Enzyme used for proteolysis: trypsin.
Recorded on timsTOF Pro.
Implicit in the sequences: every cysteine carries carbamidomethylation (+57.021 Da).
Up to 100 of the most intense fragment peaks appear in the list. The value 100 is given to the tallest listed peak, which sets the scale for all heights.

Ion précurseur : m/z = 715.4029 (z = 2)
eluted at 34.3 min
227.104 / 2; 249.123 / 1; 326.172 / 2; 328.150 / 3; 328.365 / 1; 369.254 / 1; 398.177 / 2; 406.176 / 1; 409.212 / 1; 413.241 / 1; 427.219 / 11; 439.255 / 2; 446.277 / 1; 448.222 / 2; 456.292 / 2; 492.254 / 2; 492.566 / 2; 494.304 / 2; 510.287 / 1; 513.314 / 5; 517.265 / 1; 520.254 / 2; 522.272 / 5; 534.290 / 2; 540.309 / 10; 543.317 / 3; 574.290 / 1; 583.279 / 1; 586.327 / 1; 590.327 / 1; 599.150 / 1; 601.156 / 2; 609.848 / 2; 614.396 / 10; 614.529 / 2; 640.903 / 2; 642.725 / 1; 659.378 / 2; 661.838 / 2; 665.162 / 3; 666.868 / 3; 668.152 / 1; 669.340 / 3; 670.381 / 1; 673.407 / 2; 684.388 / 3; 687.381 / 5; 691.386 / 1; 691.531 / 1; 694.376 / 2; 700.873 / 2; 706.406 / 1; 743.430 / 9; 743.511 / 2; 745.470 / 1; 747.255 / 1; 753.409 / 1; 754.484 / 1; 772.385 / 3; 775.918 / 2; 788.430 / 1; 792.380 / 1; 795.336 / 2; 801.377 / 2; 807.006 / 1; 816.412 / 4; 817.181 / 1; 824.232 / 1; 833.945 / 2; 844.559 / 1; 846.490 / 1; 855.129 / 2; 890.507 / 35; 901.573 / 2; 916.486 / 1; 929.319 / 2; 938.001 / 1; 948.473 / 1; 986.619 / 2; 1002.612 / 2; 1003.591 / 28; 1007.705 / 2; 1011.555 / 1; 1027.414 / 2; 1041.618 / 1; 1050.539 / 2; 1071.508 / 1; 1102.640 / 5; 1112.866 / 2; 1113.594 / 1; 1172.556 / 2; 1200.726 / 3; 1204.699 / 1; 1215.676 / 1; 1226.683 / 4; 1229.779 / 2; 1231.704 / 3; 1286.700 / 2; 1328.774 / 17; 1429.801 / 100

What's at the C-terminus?
Lysine (K)

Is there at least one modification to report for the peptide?
Yes. Modification entry: deamidation on Q7.

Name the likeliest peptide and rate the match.
TPEVLFQ(+0.98)PSLIGK [99%]

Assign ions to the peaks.
y(6)+ 614.396, y(7)+ 743.430, y(8)+ 890.507, y(9)+ 1003.591, y(10)+ 1102.640, y(11)+ 1231.704, y(12)+ 1328.774, b(3)+ 328.150, b(4)+ 427.219, b(5)+ 540.309, b(6)+ 687.381, b(7)+ 816.412, b(10)+ 1113.594, b(11)+ 1226.683, y(10)-NH3++ 543.317, b(4)-H2O+ 409.212, a(6)+ 659.378, a(7)+ 788.430, parent-H2O++ 706.406, parent+ 1429.801, PEV internal 326.172, PEVLF internal 586.327